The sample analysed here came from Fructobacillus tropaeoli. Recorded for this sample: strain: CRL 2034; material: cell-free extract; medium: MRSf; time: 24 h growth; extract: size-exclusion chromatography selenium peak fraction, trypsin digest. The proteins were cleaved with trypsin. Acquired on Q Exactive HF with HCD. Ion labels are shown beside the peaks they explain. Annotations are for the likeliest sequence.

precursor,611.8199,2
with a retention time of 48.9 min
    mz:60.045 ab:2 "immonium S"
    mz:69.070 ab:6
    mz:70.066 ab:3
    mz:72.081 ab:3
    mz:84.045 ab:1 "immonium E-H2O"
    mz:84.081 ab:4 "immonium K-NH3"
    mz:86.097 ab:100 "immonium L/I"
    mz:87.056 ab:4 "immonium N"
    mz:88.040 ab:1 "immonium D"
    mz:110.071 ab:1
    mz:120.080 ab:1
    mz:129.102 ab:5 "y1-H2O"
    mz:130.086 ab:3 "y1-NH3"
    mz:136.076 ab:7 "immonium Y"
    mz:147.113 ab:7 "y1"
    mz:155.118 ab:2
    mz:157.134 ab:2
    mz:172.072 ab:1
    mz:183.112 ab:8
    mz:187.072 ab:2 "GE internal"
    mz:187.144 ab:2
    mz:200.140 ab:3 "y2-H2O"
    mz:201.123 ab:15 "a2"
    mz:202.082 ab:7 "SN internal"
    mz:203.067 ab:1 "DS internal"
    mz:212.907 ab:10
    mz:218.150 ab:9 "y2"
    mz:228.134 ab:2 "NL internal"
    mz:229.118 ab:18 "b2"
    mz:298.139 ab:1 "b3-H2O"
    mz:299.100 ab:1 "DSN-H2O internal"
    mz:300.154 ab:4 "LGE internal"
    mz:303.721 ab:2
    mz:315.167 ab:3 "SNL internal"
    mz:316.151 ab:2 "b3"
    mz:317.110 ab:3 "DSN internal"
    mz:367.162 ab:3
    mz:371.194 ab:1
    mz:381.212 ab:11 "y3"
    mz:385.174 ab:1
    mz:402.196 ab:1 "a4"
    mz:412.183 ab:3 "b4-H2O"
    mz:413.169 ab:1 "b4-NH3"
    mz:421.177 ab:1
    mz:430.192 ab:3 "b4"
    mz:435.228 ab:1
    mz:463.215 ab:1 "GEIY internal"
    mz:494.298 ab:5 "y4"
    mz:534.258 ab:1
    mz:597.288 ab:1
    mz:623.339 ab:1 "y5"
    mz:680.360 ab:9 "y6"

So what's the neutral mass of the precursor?
1221.625 Da, found by subtracting 1.00728 from the m/z and multiplying the difference by 2.

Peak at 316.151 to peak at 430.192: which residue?
The peaks are 114.041 apart, matching asparagine (N) with residue mass 114.043.

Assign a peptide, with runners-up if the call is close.
#1 IDSNLGEIYAK (prob. 99%)

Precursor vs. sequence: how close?
m/z (calc) = 611.8193; error = +0.9 ppm.

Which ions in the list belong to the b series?
b2, b3 and b4.

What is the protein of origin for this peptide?
Predicted Fe-S cluster biosynthesis protein YqkB (YqkB) (FTRO_0070330, A0A3F3H4M8), residues 64 to 74.